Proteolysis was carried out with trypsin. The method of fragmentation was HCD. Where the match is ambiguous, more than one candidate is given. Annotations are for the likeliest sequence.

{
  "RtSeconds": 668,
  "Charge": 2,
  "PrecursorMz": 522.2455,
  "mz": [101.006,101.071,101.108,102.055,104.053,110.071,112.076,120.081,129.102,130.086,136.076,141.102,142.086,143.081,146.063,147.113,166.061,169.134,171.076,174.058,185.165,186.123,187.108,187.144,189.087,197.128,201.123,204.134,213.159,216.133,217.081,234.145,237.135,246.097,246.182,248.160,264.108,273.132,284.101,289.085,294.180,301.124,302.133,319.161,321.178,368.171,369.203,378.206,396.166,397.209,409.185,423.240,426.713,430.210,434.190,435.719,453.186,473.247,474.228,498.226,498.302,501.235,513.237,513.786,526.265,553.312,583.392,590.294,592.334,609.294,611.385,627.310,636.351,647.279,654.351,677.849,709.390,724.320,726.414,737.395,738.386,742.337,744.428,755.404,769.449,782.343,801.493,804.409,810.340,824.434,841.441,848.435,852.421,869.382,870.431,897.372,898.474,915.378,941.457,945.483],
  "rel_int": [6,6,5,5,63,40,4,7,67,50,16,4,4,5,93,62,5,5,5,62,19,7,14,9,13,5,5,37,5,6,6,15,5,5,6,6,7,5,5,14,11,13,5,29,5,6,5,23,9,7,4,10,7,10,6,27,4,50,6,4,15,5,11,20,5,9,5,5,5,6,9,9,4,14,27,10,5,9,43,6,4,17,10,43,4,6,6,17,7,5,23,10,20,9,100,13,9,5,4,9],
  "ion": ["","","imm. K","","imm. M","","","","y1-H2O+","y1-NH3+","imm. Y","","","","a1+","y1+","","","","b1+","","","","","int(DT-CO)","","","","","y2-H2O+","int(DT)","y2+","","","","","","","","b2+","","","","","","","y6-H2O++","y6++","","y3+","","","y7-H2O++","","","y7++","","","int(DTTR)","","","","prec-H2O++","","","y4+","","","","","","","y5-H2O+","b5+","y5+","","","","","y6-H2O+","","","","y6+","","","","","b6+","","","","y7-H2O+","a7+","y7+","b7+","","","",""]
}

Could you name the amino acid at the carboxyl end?
Residue: lysine (K).

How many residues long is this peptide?
It has 8 residues.

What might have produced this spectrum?
(ac)-MDTTRYSK, probability 99%

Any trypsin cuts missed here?
Uncut after R5; total 1.

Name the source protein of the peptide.
C-type lectin domain family 4 member G (CLEC4G, Q6UXB4), residues 1 to 8.

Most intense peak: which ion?
The signal at m/z 870.431 is annotated y7+: the last 7 residues (DTTRYSK), charge 1+.

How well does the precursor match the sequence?
Theoretical m/z 522.2449; mass error +1.1 ppm.